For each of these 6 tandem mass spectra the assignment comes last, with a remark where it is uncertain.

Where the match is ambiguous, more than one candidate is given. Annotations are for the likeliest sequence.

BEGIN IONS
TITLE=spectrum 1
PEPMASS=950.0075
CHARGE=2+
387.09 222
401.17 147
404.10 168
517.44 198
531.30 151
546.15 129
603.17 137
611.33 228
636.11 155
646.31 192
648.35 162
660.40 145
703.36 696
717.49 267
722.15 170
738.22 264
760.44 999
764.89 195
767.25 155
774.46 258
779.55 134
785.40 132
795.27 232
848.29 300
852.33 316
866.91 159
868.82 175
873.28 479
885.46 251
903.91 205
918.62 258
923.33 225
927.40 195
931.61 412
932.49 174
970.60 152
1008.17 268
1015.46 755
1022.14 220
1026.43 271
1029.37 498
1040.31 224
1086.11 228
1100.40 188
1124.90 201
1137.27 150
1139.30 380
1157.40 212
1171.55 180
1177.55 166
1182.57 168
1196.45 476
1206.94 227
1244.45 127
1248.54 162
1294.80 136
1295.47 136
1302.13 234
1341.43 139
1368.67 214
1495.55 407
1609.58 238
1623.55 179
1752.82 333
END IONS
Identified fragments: none
Top hit: not identified

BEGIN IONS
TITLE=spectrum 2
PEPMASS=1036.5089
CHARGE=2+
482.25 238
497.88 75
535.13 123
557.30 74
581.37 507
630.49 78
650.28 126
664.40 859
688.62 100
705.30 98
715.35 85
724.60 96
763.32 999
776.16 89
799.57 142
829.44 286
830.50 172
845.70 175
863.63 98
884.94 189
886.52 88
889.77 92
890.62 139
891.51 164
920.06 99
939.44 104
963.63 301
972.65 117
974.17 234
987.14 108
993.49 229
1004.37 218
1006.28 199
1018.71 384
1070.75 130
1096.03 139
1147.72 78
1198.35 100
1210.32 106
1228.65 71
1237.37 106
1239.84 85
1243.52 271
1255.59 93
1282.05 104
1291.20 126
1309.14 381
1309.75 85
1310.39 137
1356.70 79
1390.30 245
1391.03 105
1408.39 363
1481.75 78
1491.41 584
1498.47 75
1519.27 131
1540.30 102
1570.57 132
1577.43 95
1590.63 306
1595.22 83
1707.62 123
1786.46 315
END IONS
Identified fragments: 763.32 is y7; 664.40 is y6; 1491.41 is y13; 581.37 is b6; 1408.39 is b13; 1786.46 is y16; 1590.63 is y14; 963.63 is y9; 829.44 is b8; 1243.52 is y11; 482.25 is b5; 830.50 is b8 13C; 1707.62 is b16-H2O; 535.13 is y5; 987.14 is y18++; 1210.32 is b11; 1309.75 is b12
Top hit: VADPVVTFC[Trioxidation]ETVVETSSLK, probability 85% or none of these, probability 15%
Elemental formula: C89H146N20O34S; Calculated monoisotopic mass: 2071.0031 Da; Backbone bonds with an ion: 10 of 18; Order not shown by the fragments: A2-D3, P4-V5, T7-F8, C9-E10, T15-K19

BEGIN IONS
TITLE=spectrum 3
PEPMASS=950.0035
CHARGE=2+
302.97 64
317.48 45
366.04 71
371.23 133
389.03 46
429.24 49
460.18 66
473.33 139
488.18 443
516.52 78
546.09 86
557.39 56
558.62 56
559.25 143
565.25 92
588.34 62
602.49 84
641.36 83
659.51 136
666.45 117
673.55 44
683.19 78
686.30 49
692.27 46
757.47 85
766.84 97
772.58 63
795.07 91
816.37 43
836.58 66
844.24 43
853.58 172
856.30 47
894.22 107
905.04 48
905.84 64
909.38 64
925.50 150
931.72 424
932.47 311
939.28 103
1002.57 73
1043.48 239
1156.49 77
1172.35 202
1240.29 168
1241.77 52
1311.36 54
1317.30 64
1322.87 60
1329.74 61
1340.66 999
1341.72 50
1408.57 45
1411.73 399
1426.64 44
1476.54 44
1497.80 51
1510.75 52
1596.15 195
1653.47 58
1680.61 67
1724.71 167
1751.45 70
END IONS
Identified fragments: 1340.66 is y14; 488.18 is b4; 1411.73 is y15; 1043.48 is y11; 1724.71 is b18; 925.50 is b9-H2O; 559.25 is b5; 473.33 is y5; 659.51 is y7; 371.23 is b3-H2O; 602.49 is y6; 641.36 is y7-H2O; 1156.49 is y12; 460.18 is a4; 302.97 is y3; 772.58 is y8; 1322.87 is y14-H2O; 1510.75 is y16; 1497.80 is b15; 1341.72 is y14 13C; 856.30 is b8; 389.03 is b3; 1408.57 is b14-H2O; 1426.64 is b14
Top hit: [Acetyl]-MSQVAPSLSALIGEAVGAR, probability 90%
Elemental formula: C81H139N23O27S; Calculated monoisotopic mass: 1897.9931 Da; Backbone bonds with an ion: 12 of 18; Order not shown by the fragments: M1-Q3, P6-S7, S9-L11, G17-A18

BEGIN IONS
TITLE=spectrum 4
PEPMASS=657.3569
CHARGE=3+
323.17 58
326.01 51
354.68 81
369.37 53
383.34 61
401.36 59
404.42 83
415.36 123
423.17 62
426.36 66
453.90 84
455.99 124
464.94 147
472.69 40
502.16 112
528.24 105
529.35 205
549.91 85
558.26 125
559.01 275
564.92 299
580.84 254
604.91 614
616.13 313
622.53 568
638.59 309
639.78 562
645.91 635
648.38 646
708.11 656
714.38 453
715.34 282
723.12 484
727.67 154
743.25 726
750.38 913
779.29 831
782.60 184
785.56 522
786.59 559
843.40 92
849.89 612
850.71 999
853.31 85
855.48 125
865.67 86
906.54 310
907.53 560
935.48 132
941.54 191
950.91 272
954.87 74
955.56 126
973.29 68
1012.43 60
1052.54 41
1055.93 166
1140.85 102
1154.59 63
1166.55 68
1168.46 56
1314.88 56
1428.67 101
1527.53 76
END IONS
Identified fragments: 750.38 is y14++; 604.91 is y17+++; 849.89 is y16++; 622.53 is y11++; 785.56 is y15++; 714.38 is y13++; 906.54 is y17++; 564.92 is y10++; 529.35 is y9++; 782.60 is y7-H2O; 464.94 is y8++; 415.36 is y11+++; 426.36 is y4-H2O; 383.34 is b4-H2O; 1314.88 is y12
Top hit: ASLEAAIADAEQRGE[Methyl]LAIK, probability 45% or ASLEAAIADAE[Methyl]QRGELAIK, probability 25% or ASLEAAIADAEQR[Methyl]GELAIK, probability 10% or none of these, probability 20%

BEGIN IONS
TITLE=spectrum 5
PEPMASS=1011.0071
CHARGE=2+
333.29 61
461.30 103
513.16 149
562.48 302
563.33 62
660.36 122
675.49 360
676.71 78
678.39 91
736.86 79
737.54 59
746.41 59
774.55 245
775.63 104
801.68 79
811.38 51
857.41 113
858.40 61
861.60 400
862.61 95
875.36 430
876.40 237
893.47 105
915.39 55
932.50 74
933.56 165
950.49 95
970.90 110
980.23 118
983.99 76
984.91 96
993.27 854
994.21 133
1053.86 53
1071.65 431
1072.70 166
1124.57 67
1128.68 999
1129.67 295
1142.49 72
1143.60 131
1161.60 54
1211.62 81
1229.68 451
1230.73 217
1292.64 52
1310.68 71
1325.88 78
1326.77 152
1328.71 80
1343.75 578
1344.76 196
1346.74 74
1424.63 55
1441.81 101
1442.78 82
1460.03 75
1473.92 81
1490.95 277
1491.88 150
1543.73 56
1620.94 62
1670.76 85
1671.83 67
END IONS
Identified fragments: 1128.68 is y11; 1343.75 is y13; 1229.68 is y12; 1071.65 is y10; 875.36 is b7-H2O; 861.60 is y8; 675.49 is y6; 562.48 is y5; 1129.67 is y11 13C; 1490.95 is y14; 774.55 is y7; 1230.73 is y12 13C; 1344.76 is y13 13C; 1072.70 is y10 13C; 933.56 is b8-NH3; 1326.77 is y13-NH3; 1491.88 is y14 13C; 513.16 is b4-H2O; 1143.60 is b10-NH3; 660.36 is b5-H2O; 893.47 is b7; 775.63 is y7 13C; 461.30 is y4; 1441.81 is b13-H2O; 950.49 is b8; 862.61 is y8 13C; 678.39 is b5; 1670.76 is b15-H2O; 1473.92 is y14-NH3; 1211.62 is y12-H2O; 1328.71 is b12-H2O; 1325.88 is y13-H2O; 932.50 is b8-H2O; 1346.74 is b12; 1142.49 is b10-H2O; 563.33 is y5 13C; 333.29 is y3; 1543.73 is b14-NH3; 1053.86 is y10-H2O
Top hit: EEEE[Methyl]FNTGPLSVLTQSVK, probability 35% or EEE[Methyl]EFNTGPLSVLTQSVK, probability 35% or E[Methyl]EEEFNTGPLSVLTQSVK, probability 10% or EE[Methyl]EEFNTGPLSVLTQSVK, probability 10%

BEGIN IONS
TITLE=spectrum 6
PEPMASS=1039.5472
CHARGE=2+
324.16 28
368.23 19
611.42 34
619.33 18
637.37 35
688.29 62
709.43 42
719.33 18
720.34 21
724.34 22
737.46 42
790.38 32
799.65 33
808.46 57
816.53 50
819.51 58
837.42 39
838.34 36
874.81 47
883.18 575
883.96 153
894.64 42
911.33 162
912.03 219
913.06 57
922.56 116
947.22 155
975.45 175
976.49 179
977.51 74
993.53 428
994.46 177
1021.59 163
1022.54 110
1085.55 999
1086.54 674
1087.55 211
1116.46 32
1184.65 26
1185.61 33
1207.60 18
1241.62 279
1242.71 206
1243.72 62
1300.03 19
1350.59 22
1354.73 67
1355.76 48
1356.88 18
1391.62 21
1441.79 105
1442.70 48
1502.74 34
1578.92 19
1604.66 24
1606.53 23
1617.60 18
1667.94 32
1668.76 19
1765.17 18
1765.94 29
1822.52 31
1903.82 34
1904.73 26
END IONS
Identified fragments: 1085.55 is y10; 1086.54 is y10 13C; 883.18 is y17++; 993.53 is b11; 1241.62 is y12; 1242.71 is y12 13C; 976.49 is b11-NH3; 994.46 is b11 13C; 975.45 is b11-H2O; 911.33 is y18++; 947.22 is y19++; 1441.79 is y14; 977.51 is b11-NH3 13C; 1354.73 is y13; 688.29 is y6; 819.51 is b9-H2O; 816.53 is y7; 1442.70 is y14 13C; 1355.76 is y13 13C; 837.42 is b9; 637.37 is b7; 1903.82 is b20; 1667.94 is y16; 1904.73 is b20 13C; 1184.65 is y11; 1604.66 is b17; 724.34 is b8; 1668.76 is y16 13C; 619.33 is b7-H2O
Top hit: GQAGPPESLGVPTAQE[Methyl]ASVLR, probability 80% or none of these, probability 20%

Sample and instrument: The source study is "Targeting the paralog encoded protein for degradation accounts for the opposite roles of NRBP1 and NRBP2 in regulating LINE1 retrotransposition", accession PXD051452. Sample origin: Homo sapiens. The study asks how the paralogous pseudokinases NRBP1 and NRBP2 regulate LINE1 retrotransposition. Endogenous NRBP1/2 was immunoprecipitated from MCF-7 cells with an antibody recognising both proteins and compared with a normal rabbit IgG control, in three replicates, to define the interactome. CHAPS lysis, anti-NRBP1/2 or IgG immunoprecipitation on Protein G Dynabeads, 4–12% Bis-Tris gel, in-gel trypsin digestion; nanoLC C18 on LTQ Orbitrap XL (TOP5) or Orbitrap Elite (TOP25), data-dependent acquisition. Protease used: trypsin. The fragment scans are low resolution (about ±0.5 m/z).